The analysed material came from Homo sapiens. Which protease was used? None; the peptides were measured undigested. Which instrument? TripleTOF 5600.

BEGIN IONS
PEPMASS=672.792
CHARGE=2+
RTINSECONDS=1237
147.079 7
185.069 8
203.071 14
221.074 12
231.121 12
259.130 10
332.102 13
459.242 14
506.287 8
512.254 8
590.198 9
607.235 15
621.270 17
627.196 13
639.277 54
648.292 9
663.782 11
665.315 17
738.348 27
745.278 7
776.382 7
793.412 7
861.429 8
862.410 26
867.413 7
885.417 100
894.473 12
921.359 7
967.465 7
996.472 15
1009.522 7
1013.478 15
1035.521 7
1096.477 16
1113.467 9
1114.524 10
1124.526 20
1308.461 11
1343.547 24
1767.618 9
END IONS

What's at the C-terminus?
Aspartate, symbol D.

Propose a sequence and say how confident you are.
DDTQFVRFDSD
Certainty: 99%

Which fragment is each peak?
203.071,a2
221.074,y2
607.235,b5
621.270,y5-H2O
639.277,y5
663.782,precursor-H2O^2+
738.348,y6
862.410,b7
867.413,y7-H2O
885.417,y7
1013.478,y8
1114.524,y9
1124.526,b9

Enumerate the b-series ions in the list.
b5, b7 and b9.